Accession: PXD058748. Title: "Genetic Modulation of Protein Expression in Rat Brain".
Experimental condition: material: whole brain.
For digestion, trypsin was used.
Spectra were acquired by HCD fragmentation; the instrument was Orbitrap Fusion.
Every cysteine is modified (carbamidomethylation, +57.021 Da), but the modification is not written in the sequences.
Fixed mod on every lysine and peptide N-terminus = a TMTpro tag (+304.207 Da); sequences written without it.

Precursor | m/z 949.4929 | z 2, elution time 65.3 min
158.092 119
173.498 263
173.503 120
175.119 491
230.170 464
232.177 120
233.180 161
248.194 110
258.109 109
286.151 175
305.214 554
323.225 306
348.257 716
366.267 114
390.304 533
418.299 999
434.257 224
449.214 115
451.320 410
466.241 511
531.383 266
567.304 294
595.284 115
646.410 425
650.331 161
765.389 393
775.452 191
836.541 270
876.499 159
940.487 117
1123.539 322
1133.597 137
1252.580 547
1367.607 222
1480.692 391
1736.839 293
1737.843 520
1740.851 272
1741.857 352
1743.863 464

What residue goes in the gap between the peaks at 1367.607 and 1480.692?
A residue mass of 113.084, that of leucine or isoleucine (L/I), matches the observed gap of 113.085.

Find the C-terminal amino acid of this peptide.
Arginine [R].

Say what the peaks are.
175.12 [y1], 466.24 [y3], 595.28 [y4], 765.39 [y6], 1123.54 [y9], 1252.58 [y10], 1367.61 [y11], 1480.69 [y12], 418.30 [b1], 531.38 [b2], 646.41 [b3], 775.45 [b4], 876.50 [b5], 1133.60 [b7], 158.09 [y1-NH3], 286.15 [y2-NH3], 449.21 [y3-NH3], 390.30 [a1], 940.49 [precursor-H2O++], 258.11 [internal QE], 305.21 [tag ion]

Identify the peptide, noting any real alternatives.
ILDETQEAVEYQR (confident)

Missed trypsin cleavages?
No.

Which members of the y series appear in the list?
y1, y3, y4, y6, y9, y10, y11 and y12.

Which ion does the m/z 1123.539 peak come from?
m/z 1123.539 is due to y9, that is, the last 9 residues (TQEAVEYQR), charge 1+.

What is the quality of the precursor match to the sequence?
From the calculated m/z, 949.4950, an error of -2.2 ppm follows.